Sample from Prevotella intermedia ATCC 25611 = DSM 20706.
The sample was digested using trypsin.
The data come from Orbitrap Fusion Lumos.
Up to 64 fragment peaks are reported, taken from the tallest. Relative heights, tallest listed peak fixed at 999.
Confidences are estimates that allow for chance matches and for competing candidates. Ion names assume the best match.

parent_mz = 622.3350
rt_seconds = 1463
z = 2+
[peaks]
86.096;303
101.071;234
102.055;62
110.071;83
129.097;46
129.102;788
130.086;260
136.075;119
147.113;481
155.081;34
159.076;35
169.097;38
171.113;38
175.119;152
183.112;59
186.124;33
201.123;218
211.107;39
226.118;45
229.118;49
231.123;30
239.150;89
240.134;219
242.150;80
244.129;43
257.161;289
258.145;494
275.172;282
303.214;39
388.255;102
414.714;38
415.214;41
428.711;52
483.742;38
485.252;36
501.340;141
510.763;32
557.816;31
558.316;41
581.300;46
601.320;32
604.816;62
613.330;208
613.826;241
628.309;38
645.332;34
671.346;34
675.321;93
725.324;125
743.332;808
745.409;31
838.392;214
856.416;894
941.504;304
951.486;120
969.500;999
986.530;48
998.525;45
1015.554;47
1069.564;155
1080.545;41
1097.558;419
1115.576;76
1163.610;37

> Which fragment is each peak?
| m/z | ion |
|---|---|
| 147.113 | y1 |
| 275.172 | y2 |
| 388.255 | y3 |
| 501.340 | y4 |
| 745.409 | y6 |
| 1015.554 | y8 |
| 557.816 | y9^2 |
| 229.118 | b2 |
| 628.309 | b5 |
| 743.332 | b6 |
| 856.416 | b7 |
| 428.711 | b7^2 |
| 969.500 | b8 |
| 485.252 | b8^2 |
| 1097.558 | b9 |
| 129.102 | y1-18 |
| 130.086 | y1-17 |
| 257.161 | y2-18 |
| 258.145 | y2-17 |
| 998.525 | y8-17 |
| 211.107 | b2-18 |
| 725.324 | b6-18 |
| 951.486 | b8-18 |
| 102.055 | a1 |
| 201.123 | a2 |
| 941.504 | a8 |
| 1069.564 | a9 |
| 613.330 | parent-18^2 |
| 613.826 | parent-17^2 |
| 242.150 | LQ internal |
| 86.096 | imm. L/I |
| 101.071 | imm. Q |
| 558.316 | y9^2 iso1 |

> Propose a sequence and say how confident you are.
1) EVNREDLLQK, probability 0.99

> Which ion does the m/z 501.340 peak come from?
m/z 501.340 represents y4, namely the last 4 residues (LLQK), charge 1+.